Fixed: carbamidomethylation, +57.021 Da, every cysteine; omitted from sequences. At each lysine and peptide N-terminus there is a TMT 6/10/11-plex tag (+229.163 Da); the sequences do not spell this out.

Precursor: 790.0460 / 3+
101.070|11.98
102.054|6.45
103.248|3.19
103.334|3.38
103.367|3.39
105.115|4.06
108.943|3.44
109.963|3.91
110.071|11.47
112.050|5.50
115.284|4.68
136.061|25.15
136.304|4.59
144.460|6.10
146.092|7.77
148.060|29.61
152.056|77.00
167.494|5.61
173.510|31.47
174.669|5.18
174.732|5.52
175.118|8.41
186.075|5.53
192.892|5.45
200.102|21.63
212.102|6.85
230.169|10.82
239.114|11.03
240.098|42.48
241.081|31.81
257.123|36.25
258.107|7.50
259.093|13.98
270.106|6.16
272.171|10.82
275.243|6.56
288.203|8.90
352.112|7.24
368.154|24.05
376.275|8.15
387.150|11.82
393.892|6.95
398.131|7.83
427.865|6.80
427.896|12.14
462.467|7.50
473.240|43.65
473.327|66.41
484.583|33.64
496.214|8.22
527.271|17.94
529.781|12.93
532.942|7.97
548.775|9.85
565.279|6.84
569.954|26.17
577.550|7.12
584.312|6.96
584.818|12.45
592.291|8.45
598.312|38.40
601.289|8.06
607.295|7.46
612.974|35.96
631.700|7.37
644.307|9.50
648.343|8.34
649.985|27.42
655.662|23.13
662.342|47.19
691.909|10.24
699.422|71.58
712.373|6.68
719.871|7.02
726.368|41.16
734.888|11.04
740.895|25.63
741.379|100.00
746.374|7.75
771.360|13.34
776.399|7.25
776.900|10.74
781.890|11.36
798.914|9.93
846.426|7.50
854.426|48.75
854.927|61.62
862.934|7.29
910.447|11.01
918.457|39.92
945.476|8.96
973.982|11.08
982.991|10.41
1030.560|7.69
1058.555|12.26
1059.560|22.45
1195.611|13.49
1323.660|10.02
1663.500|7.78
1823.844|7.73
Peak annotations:
101.070  immonium Q
102.054  immonium E
110.071  immonium H
148.060  y1
230.169  cleaved tag
259.093  y2-H2O
387.150  y3-H2O
473.240  b6++
529.781  b7++
598.312  b8++
662.342  b9++
726.368  b10++
781.890  b11-NH3++
854.426  b12++
854.927  b12++ 13C
918.457  b13++
945.476  b6
973.982  b14-NH3++
1030.560  a7
1058.555  b7
1195.611  b8
1323.660  b9
Hits:
1. RAACEQLHQQQQQQQEE, 0.99
Modifications: only the fixed ones; Formula: C92[13C]4H155N32[15N]O35S; Theoretical neutral mass: 2367.1189 Da; Explained intensity: 30%; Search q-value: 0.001; Source protein: Transcriptional activator protein Pur-alpha (PURA, Q00577); Position in protein: 289-305; Species: Homo sapiens

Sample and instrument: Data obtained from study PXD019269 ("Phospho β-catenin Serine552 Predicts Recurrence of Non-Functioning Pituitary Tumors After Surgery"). In terms of species, the sample is from Homo sapiens. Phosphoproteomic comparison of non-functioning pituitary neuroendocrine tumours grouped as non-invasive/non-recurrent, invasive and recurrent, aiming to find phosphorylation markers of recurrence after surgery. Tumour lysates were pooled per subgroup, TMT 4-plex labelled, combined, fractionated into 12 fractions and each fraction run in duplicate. Recorded for this sample: material: pituitary tumour tissue; clinical group: non-functioning pituitary tumour; extract: TiO2 phosphopeptide enrichment; tmt channels: non-invasive/non-recurrent (126), invasive (127, 129), recurrent (130); fraction: bRPLC fraction 5. For digestion, trypsin was used. Mass spectrometer LTQ Orbitrap, fragmentation HCD.